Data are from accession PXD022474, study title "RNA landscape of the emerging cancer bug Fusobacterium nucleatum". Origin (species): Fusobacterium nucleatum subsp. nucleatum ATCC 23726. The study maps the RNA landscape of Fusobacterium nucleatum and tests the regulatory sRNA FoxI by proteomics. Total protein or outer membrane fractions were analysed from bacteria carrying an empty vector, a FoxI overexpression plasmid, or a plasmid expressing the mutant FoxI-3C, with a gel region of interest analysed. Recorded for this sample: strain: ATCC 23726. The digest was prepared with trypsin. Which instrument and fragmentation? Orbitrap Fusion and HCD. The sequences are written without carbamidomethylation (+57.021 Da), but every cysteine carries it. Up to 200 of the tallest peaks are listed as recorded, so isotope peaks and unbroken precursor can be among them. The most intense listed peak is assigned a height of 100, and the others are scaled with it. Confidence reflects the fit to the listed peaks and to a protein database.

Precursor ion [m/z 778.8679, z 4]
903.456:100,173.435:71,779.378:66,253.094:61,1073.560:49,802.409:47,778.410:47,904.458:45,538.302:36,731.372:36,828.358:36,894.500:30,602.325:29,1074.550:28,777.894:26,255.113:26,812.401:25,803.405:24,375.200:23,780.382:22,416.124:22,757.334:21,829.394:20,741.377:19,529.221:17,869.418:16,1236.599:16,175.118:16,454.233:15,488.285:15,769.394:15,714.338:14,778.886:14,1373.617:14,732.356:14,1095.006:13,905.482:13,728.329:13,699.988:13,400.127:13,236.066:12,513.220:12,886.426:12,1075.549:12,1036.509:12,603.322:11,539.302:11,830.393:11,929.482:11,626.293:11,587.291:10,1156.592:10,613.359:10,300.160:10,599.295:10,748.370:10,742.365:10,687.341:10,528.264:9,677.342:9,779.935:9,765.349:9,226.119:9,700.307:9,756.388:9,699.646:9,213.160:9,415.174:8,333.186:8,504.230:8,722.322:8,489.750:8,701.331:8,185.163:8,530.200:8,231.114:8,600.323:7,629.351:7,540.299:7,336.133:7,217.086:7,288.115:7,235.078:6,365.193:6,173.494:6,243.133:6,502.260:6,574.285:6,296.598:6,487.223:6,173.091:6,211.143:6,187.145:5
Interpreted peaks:
m/z 175.118: y1 +R
m/z 375.200: y3 +AE
m/z 488.285: y4 +I
m/z 602.325: y5 +N
m/z 731.372: y6 +E
m/z 802.409: y7 +A
m/z 903.456: y8 +T
m/z 1073.560: y10 +GI
m/z 1236.599: y11 +M(+31.99)
m/z 687.341: y12^2+ +H
m/z 869.418: y15^2+ +HNI
m/z 253.094: b2 +DH
m/z 400.127: b3 +M(+15.99)
m/z 513.220: b4 +I
m/z 626.293: b5 +L
m/z 699.646: b18^3+
m/z 714.338: y6-17
m/z 886.426: y8-17
m/z 336.133: b3-64
m/z 365.193: int(HNI)
m/z 415.174: int(YHN)
m/z 803.405: y7 isotope
m/z 904.458: y8 isotope
Possible sequences:
- DHM(+15.99)ILDALTDAYHNIHM(+31.99)GITAENIAER - fairly high, 90%
Modified residues: oxidation on M3 and dioxidation on M17
Calculated monoisotopic mass: 3111.4390 Da
Intensity explained: 36%
Bond coverage: 16 of 26
Protein: Acetyl-CoA C-acetyltransferase (atoB, D5RE94)
Position in protein: 142-168
Taxon: Fusobacterium nucleatum
Measured neutral mass: 3111.442 Da